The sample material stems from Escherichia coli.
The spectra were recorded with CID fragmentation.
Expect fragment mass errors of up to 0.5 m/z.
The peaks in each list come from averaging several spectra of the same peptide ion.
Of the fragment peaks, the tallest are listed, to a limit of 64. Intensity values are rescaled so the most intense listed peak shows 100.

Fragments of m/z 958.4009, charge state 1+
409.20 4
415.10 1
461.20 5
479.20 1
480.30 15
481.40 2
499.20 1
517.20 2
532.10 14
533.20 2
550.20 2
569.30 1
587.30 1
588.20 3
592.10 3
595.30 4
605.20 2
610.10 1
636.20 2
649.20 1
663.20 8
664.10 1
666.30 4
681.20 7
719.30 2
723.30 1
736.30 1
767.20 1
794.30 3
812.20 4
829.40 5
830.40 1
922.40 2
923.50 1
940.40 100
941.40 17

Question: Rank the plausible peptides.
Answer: EYADAMMK
Estimated probability: 0.99

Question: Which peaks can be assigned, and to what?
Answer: b4-H2O 461.20 | y4 480.30 | y4 isotope 481.40 | b5-H2O 532.10 | y5 595.30 | b6-H2O 663.20 | b6-H2O isotope 664.10 | y6 666.30 | b7-H2O 794.30 | y7 829.40 | y7 isotope 830.40 | precursor-H2O 940.40

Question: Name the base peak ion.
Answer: Ion: precursor-H2O. m/z: 940.40. Corresponds to the whole peptide after loss of water.

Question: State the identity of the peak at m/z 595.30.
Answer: mz=595.30; ion=y5; description=the last 5 residues (DAMMK), charge 1+